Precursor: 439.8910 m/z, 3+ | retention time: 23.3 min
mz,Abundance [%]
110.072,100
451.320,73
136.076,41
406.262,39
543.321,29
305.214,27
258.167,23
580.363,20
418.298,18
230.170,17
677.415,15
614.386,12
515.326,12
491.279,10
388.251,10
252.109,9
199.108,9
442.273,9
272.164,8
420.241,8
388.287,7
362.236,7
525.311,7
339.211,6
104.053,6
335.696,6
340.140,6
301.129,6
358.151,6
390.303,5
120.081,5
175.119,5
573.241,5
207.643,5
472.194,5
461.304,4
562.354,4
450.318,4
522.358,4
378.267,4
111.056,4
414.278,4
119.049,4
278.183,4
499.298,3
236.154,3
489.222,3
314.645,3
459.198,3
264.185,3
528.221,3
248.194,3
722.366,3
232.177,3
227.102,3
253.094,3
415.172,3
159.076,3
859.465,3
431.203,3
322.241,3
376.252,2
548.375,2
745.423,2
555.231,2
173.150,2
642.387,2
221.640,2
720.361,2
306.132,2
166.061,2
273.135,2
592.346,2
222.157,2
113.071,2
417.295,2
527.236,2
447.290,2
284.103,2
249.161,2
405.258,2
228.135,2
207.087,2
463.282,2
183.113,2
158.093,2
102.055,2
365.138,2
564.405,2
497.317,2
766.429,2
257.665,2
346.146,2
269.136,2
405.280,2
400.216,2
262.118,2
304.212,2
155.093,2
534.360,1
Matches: {"TGYHNMYK(+304.21)": "98%"}
Molecular formula: C53[13C]7H89N13[15N]2O16S
Precursor mass error: +0.3 ppm
Matched intensity: 40%
Neutral mass: 1316.651 Da
Order taken from the database: T1-G2, Y3-H4
What each peak is: 451.320: y1 | 614.386: y2 | 745.423: y3 | 859.465: y4 | 159.076: b2 | 459.198: b4 | 573.241: b5 | 555.231: b5-H2O | 431.203: a4 | 358.151: int GYH | 415.172: int YHN | 472.194: int GYHN | 104.053: Imm-M | 110.072: Imm-H | 136.076: Imm-Y | 305.214: intact tag

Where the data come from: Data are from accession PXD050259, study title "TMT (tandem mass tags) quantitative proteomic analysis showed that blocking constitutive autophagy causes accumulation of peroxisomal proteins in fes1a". Material from Arabidopsis thaliana was analysed. Sample details: material: seedlings; medium: MS solid medium. Digestion was done with trypsin. Run on Q Exactive HF, fragmented with HCD.